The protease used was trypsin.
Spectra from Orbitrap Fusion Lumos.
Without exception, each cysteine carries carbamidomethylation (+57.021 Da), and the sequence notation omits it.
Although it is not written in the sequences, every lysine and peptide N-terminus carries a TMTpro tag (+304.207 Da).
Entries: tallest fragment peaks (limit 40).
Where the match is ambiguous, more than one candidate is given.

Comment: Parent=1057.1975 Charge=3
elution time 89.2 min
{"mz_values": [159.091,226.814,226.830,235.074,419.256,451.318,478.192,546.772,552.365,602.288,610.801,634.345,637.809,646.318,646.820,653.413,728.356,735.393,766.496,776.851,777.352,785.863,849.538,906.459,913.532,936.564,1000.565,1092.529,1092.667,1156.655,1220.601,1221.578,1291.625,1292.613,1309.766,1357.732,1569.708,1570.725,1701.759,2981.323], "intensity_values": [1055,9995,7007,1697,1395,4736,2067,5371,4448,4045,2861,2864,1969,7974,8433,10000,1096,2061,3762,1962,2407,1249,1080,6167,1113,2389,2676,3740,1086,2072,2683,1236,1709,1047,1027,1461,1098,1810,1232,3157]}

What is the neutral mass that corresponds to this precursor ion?
The neutral mass is 3168.571 Da, from (m/z − 1.00728) × 3.

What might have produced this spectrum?
NSQTGNWQAYDMIAEGVSM[Oxidation]ITTK (0.99)

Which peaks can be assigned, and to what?
159.091 -> imm. W, 235.074 -> SM[Oxidation] internal, 419.256 -> b1, 451.318 -> y1, 478.192 -> QAYD internal, 552.365 -> y2, 634.345 -> b3, 653.413 -> y3, 735.393 -> b4, 766.496 -> y4, 849.538 -> y5-CH4SO, 906.459 -> b6, 913.532 -> y5, 936.564 -> y6-CH4SO, 1000.565 -> y6, 1092.529 -> b7, 1156.655 -> y8, 1220.601 -> b8, 1291.625 -> b9, 1569.708 -> b11

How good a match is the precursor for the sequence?
Using the theoretical m/z of 1057.1978, one obtains an error of -0.3 ppm.

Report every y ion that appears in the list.
y1, y2, y3, y4, y5, y6 and y8.

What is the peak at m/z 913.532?
Peak at m/z 913.532, assigned y5: the last 5 residues (MITTK), charge 1+.